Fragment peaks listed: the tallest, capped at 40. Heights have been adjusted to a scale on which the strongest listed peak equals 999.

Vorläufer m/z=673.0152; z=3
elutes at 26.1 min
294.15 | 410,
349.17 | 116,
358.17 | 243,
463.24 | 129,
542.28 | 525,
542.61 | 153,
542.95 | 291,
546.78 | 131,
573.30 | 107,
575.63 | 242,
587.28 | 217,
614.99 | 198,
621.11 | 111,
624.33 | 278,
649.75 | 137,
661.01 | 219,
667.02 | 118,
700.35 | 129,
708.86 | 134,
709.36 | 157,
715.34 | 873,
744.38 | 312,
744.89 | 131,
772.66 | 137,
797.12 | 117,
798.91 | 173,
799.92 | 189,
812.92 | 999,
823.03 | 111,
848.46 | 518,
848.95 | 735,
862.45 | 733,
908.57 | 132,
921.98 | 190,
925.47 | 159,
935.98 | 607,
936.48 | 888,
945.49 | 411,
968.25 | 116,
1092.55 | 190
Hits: {"[Acetyl]-STAREQPIFSTRAHVFQ": "near certain, 99%"}
Modified residues: acetylation on the N-terminus
Formula: C89H137N27O27
Precursor mass error: +3.0 ppm
Bonds covered: 9 of 16
Species: Mus musculus
Precursor neutral mass: 2016.024 Da
Order taken from the database: S1-E5, P7-I8, S10-R12
Peak annotations: 294.15 y2 | 349.17 b6-H2O²⁺ | 358.17 b6²⁺ | 463.24 b8²⁺ | 546.78 y9²⁺ | 587.28 b5 | 667.02 precursor-H2O³⁺ | 700.35 b12-NH3²⁺ | 708.86 b12²⁺ | 709.36 b12²⁺ iso1 | 715.34 b6 | 744.38 b13²⁺ | 812.92 b14²⁺ | 862.45 b15²⁺ | 925.47 b8 | 935.98 b16²⁺ | 936.48 b16²⁺ iso1 | 945.49 y8 | 1092.55 y9

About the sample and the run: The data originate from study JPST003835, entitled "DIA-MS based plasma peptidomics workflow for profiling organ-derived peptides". The sample is from Mus musculus. Sample conditions: material: cerebellum; extract: endogenous peptide extract. No protease step here; the peptides were measured undigested. Spectra from timsTOF HT.